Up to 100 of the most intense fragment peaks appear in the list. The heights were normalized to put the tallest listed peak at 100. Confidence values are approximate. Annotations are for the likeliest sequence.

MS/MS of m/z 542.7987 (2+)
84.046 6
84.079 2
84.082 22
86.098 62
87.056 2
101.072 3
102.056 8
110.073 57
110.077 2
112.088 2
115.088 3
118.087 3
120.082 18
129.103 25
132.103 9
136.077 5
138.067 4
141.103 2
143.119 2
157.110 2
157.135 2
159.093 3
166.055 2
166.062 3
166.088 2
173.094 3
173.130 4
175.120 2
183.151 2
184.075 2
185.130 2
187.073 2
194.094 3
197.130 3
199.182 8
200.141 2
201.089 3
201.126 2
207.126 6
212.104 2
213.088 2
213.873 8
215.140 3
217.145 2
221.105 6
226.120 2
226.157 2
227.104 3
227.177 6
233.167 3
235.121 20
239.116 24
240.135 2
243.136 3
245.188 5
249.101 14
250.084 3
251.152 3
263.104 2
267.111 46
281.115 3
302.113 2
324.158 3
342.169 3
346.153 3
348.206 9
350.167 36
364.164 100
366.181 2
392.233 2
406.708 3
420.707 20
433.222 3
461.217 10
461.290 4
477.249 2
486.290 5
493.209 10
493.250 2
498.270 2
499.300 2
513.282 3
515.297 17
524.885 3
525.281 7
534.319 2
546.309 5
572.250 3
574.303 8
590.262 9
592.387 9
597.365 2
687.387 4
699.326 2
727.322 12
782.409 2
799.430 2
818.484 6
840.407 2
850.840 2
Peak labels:
ion	m/z
imm E-H2O	84.046
imm L/I	86.098
imm E	102.056
imm H	110.073
y1	132.103
internal PH-CO	207.126
internal EP	227.104
y2-H2O	227.177
internal PH	235.121
a2	239.116
y2	245.188
b2-H2O	249.101
internal HI	251.152
b2	267.111
internal PEP	324.158
b3-H2O	346.153
internal PHI	348.206
b3	364.164
b7 2+	420.707
internal PEPH	461.217
internal PHIL	461.290
b8 2+	477.249
b4	493.209
b5-H2O	572.250
internal PEPHI	574.303
b5	590.262
y5	592.387
internal PEPHIL	687.387
a6	699.326
b6	727.322
y7	818.484
b7	840.407
Interpretation: HEPEPHILL
Confidence: 0.99
Also possible: none close
Error: +10.6 ppm | Bond coverage: 7 of 8 | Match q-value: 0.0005 | Measured neutral mass: 1083.583 Da | Order not fixed by the main ion series: H1-E2

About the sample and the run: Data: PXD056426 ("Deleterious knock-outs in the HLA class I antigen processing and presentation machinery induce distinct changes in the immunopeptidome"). Source organism: Homo sapiens. Sample details: strain: HAP1; material: cultured cells; extract: HLA class I immunopeptides (W6/32 immunoprecipitation). Protease digestion: not performed. Fragmentation: HCD; instrument: Q Exactive HF.